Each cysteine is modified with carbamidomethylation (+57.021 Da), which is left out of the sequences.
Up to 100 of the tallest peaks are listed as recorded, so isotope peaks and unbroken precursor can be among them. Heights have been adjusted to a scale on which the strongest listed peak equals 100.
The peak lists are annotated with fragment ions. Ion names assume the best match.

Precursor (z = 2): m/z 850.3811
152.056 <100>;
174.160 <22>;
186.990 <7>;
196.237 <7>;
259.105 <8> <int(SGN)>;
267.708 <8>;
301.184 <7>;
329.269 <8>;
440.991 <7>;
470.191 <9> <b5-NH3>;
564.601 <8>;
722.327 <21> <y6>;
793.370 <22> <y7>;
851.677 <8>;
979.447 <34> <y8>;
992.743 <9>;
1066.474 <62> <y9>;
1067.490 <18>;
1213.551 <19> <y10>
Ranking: {"LDSGNFSWASEQ(+0.98)TTR": "medium"}
Precursor neutral mass: 1698.748 Da

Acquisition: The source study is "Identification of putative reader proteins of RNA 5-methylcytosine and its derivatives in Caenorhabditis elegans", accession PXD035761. The sample originates from Caenorhabditis elegans. Recorded for this sample: material: whole worm lysate, RNA bait pulldown; time: gravid adult; medium: NGM plates with E. coli HB101. Digest: trypsin. Measured on Q Exactive. Fragment peaks have been charge-reduced to 1+ wherever their charge could be determined.